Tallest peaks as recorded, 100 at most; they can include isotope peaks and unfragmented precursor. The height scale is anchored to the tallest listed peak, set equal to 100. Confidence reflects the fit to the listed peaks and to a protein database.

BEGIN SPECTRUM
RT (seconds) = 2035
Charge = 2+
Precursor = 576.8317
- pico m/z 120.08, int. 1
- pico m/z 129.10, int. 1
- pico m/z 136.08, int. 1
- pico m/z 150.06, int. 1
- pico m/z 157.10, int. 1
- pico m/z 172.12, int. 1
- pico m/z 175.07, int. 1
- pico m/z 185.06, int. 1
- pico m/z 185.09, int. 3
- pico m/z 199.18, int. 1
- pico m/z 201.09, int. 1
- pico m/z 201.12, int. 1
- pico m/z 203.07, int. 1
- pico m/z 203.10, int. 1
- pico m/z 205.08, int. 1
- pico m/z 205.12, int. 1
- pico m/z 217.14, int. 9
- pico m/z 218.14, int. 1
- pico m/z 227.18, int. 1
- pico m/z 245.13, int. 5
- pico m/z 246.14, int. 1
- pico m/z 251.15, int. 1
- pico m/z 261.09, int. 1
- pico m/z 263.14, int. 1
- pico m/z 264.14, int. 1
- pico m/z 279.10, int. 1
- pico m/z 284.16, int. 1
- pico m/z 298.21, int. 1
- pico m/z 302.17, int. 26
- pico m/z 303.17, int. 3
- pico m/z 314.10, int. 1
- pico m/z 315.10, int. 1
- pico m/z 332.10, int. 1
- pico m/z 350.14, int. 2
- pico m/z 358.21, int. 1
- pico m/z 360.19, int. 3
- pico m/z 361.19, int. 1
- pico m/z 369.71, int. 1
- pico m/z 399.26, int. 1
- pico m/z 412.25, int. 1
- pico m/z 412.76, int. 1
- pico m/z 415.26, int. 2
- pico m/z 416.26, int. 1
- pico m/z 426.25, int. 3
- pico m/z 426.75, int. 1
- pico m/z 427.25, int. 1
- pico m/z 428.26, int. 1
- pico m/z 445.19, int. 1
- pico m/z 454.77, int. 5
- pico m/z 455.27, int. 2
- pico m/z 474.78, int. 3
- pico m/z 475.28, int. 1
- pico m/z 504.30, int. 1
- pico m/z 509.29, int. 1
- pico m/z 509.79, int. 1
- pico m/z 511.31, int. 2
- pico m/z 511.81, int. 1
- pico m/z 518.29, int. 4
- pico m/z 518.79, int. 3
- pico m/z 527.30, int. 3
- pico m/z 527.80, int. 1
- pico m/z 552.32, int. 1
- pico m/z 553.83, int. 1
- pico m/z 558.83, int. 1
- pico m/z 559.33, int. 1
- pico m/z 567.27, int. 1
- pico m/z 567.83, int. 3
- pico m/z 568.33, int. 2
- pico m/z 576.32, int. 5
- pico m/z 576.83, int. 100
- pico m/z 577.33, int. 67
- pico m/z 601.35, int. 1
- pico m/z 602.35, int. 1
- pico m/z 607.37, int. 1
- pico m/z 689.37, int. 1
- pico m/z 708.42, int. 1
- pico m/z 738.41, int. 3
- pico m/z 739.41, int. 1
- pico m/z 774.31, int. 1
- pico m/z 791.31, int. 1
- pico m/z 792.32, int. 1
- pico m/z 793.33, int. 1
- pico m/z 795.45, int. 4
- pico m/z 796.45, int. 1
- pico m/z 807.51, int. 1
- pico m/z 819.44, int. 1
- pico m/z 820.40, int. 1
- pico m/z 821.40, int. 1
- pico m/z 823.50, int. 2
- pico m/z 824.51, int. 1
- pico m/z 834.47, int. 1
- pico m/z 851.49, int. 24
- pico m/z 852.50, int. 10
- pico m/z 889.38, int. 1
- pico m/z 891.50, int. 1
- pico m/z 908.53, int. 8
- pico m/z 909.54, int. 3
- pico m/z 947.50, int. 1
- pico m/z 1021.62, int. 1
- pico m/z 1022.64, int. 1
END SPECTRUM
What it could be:
1. MIISRHLPSV [99%]
Mods: none; Calculated monoisotopic mass: 1151.6485 Da; Mass error: +0.3 ppm; Intensity explained: 89%; Backbone bonds with an ion: 8 of 9; Measured neutral mass: 1151.649 Da
Interpreted peaks: 157.10 internal PS-CO, 185.09 internal PS, 199.18 internal II-CO, 201.12 internal IS, 205.12 y2, 217.14 a2, 218.14 a2 M+1, 227.18 internal II, 245.13 b2, 246.14 b2 M+1, 251.15 internal HL, 284.16 y3-H2O, 302.17 y3, 303.17 y3 M+1, 358.21 b3, 369.71 b6++, 415.26 y4, 426.25 b7++, 426.75 b7++ M+1, 427.25 b7++ M+2, 454.77 y8++, 455.27 y8++ M+1, 474.78 b8++, 475.28 b8++ M+1, 509.29 b9-H2O++, 509.79 b9-H2O++ M+1, 511.31 y9++, 511.81 y9++ M+1, 518.29 b9++, 518.79 b9++ M+1, 552.32 y5, 567.83 prec-H2O++, 568.33 prec-H2O++ M+1, 576.83 prec++, 577.33 prec++ M+1, 601.35 b5, 602.35 b5 M+1, 738.41 b6, 739.41 b6 M+1, 795.45 y7, 796.45 y7 M+1, 823.50 a7, 824.51 a7 M+1, 834.47 b7-NH3, 851.49 b7, 852.50 b7 M+1, 891.50 y8-NH3, 908.53 y8, 909.54 y8 M+1, 1021.62 y9

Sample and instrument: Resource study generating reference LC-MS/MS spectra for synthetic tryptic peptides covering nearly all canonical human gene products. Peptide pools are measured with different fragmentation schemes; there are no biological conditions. Recorded for this sample: run type: standard. Precursor fragmentation: HCD. Source: synthetic peptides.